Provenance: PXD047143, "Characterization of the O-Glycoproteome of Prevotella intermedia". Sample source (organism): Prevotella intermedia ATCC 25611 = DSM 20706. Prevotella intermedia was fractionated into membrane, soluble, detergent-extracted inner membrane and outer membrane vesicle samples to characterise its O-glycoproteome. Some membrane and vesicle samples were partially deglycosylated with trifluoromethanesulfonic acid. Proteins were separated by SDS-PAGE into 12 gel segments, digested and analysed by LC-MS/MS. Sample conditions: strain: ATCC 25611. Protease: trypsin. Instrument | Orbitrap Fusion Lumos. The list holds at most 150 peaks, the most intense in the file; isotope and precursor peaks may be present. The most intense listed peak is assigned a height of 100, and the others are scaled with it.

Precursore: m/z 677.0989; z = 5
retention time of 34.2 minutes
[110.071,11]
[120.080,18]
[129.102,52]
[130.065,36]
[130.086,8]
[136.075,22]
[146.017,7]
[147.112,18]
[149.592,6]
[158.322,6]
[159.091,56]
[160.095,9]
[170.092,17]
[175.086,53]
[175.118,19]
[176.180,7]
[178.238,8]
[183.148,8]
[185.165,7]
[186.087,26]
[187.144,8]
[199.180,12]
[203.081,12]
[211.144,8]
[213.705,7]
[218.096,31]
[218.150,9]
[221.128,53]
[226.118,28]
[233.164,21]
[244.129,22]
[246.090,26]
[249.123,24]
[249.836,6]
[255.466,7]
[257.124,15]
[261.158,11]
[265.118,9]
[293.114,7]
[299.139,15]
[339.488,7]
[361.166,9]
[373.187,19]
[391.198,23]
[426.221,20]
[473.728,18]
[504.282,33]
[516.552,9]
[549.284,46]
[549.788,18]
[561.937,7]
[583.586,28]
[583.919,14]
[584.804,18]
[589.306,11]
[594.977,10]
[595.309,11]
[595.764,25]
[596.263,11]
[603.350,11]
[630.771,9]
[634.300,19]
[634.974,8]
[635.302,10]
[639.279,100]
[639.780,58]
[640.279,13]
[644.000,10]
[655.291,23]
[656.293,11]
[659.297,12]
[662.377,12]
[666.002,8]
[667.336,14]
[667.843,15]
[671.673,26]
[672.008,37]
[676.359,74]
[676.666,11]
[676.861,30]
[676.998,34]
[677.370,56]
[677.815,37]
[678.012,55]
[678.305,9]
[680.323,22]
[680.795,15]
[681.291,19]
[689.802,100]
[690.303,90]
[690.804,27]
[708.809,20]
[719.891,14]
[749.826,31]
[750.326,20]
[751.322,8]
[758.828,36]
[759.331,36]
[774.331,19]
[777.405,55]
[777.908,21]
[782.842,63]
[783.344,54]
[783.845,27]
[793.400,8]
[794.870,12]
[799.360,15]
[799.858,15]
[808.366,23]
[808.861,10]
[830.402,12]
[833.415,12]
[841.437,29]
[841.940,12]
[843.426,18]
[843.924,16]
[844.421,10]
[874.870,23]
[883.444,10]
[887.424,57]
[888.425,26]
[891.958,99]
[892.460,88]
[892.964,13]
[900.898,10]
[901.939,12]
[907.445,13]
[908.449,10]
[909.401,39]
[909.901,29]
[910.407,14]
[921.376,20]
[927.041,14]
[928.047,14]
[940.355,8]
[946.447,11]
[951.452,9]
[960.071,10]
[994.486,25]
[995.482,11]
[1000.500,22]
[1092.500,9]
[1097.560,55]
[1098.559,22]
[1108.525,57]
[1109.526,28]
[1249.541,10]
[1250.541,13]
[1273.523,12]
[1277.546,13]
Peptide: DKFIVDDENSHDTVW(ox)WTSDEYKNDNHR [high]
Modified residues: oxidation on W15; Chemical formula: C146H205N41O53; Monoisotopic mass: 3380.4606 Da; Bonds covered: 14 of 26; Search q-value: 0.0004; Protein: Phosphoenolpyruvate carboxykinase (ATP) (pckA, A0A2D3L7E1); Position in protein: 66-92; Order not shown by the fragments: D1-K2, D6-T13, D19-E20, Y21-K22, N23-D24, N25-H26
Annotated peaks: 689.802 y11(2+); 639.279 y10(2+); 690.303 y11(2+) M+1; 782.842 y12(2+); 639.780 y10(2+) M+1; 159.091 imm W; 783.344 y12(2+) M+1; 909.401 b15(2+); 759.331 b13(2+) M+1; 758.828 b13(2+); 504.282 b4; 749.826 b13-H2O(2+); 909.901 b15(2+) M+1; 226.118 b2-H2O; 783.845 y12(2+) M+2; 690.804 y11(2+) M+2; 595.764 y9(2+); 391.198 b3; 874.870 y13-H2O(2+); 808.366 b14(2+); 655.291 y5; 244.129 b2; 136.075 imm Y; 750.326 b13-H2O(2+) M+1; 426.221 y3; 373.187 b3-H2O; 175.118 y1; 774.331 y12-NH3(2+); 681.291 y11-NH3(2+); 120.080 imm F; 473.728 y7(2+); 680.795 y11-H2O(2+); 799.858 b14-H2O(2+) M+1; 799.360 b14-H2O(2+); 927.041 y22(3+); 910.407 b15(2+) M+2; 640.279 y10(2+) M+2; 1277.546 y10; 603.350 b5; 596.263 y9(2+) M+1; 110.071 imm H; 656.293 y5 M+1; 946.447 y7; 808.861 b14(2+) M+1; 960.071 y23(3+); 630.771 y10-NH3(2+); 160.095 imm W M+1